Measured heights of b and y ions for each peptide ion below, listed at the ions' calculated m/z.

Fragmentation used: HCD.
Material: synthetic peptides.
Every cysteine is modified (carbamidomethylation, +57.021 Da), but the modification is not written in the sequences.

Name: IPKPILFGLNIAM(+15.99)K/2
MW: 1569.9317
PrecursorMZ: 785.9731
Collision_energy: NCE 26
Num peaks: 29
147.113 5 y1
211.144 25 b2
294.148 13 y2
339.239 61 b3
365.185 13 y3
436.292 5 b4
478.269 3 y4
549.376 11 b5
592.312 6 y5
616.857 14 y11^2
639.403 3 b12^2
662.460 17 b6
680.905 83 y12^2
705.396 3 y6
712.920 6 b13^2
729.431 58 y13^2
762.418 18 y7
809.528 11 b7
866.550 1 b8
909.486 20 y8
979.634 3 b9
1022.570 11 y9
1093.677 5 b10
1135.654 5 y10
1206.761 8 b11
1232.707 100 y11
1277.798 10 b12
1360.802 13 y12
1424.833 2 b13

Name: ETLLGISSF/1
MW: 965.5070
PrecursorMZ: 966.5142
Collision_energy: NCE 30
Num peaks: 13
166.086 19 y1
231.098 31 b2
253.118 32 y2
340.150 35 y3
344.182 96 b3
453.234 6 y4
457.266 21 b4
510.256 10 y5
514.287 100 b5
623.340 16 y6
627.371 19 b6
714.403 6 b7
736.424 3 y7

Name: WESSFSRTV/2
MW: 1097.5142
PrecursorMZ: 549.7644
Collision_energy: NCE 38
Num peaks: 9
219.134 4 y2
316.129 8 b2
375.235 3 y3
403.161 2 b3
462.267 17 y4
609.336 17 y5
696.367 27 y6
783.400 100 y7
912.442 44 y8

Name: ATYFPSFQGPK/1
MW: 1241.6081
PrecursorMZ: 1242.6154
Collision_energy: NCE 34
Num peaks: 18
147.113 1 y1
173.092 1 b2
244.166 10 y2
301.187 31 y3
336.155 9 b3
429.246 18 y4
483.224 6 b4
576.314 22 y5
580.277 1 b5
663.346 7 y6
667.309 3 b6
760.399 100 y7
814.377 2 b7
907.467 18 y8
942.436 3 b8
999.457 2 b9
1070.531 7 y9
1171.578 2 y10

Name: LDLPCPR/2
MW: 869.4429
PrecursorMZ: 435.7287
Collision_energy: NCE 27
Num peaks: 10
175.119 1 y1
229.118 25 b2
265.131 25 y4^2
272.172 5 y2
321.673 11 y5^2
342.202 2 b3
432.202 7 y3
529.255 100 y4
642.339 24 y5
757.366 19 y6

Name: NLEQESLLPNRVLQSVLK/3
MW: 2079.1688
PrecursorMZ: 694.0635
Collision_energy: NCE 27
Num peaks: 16
147.113 2 y1
228.134 31 b2
260.197 3 y2
357.177 16 b3
446.297 1 y4
485.235 3 b4
577.356 29 y10^2
614.278 3 b5
633.898 14 y11^2
690.440 10 y12^2
733.956 27 y13^2
798.478 33 y14^2
862.507 59 y15^2
927.028 100 y16^2
983.570 2 y17^2
1153.705 2 y10

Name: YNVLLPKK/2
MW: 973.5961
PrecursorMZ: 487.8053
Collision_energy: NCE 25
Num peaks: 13
147.113 9 y1
275.208 3 y2
278.114 100 b2
349.252 4 y6^2
372.261 54 y3
377.182 37 b3
406.274 10 y7^2
485.345 41 y4
490.266 13 b4
598.429 73 y5
603.350 7 b5
697.497 76 y6
811.540 27 y7

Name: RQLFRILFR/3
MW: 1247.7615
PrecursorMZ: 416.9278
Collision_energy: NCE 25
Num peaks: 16
175.119 47 y1
273.163 3 b4^2
274.681 4 y4^2
285.167 14 b2
322.187 25 y2
351.214 52 b5^2
398.251 61 b3
407.756 14 b6^2
426.266 7 y6^2
435.271 52 y3
464.298 46 b7^2
482.808 18 y7^2
537.832 81 b8^2
545.319 19 b4
546.837 100 y8^2
548.355 63 y4

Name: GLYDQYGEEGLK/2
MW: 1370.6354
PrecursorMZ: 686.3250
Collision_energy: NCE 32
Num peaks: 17
147.113 17 y1
171.113 32 b2
260.197 6 y2
317.218 36 y3
334.176 12 b3
446.261 33 y4
449.203 9 b4
462.227 3 y8^2
575.304 10 y5
577.262 3 b5
601.272 3 y10^2
632.325 100 y6
740.325 2 b6
795.388 88 y7
923.447 34 y8
1038.474 83 y9
1201.537 35 y10